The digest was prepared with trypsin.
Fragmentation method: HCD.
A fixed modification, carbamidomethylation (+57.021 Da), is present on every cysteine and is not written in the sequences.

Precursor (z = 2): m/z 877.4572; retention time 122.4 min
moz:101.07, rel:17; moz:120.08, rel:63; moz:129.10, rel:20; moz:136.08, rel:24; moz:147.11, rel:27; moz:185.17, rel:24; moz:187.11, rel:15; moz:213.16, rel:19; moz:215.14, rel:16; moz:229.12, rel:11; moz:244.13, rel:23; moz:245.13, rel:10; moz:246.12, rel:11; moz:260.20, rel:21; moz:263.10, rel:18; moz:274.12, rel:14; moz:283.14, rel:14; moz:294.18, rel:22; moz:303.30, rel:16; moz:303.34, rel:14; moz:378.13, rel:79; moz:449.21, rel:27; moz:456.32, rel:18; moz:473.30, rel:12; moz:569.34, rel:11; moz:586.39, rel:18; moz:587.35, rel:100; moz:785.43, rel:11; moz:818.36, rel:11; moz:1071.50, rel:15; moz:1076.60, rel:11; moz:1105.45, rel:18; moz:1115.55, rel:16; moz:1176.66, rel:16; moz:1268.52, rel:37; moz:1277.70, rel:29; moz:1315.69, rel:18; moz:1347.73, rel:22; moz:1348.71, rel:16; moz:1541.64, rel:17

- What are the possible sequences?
  FDDVTTDQFVLNVIK (confidence 99%)

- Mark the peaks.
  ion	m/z
imm(Q)	101.07
imm(F)	120.08
y1-H2O	129.10
y1	147.11
y2	260.20
b2	263.10
b3	378.13
y4	473.30
y5	586.39
y10	1176.66
y11	1277.70

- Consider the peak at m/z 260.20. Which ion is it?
  m/z 260.20 is due to y2, that is, the last 2 residues (IK), charge 1+.

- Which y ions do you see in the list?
  y1, y2, y4, y5, y10 and y11.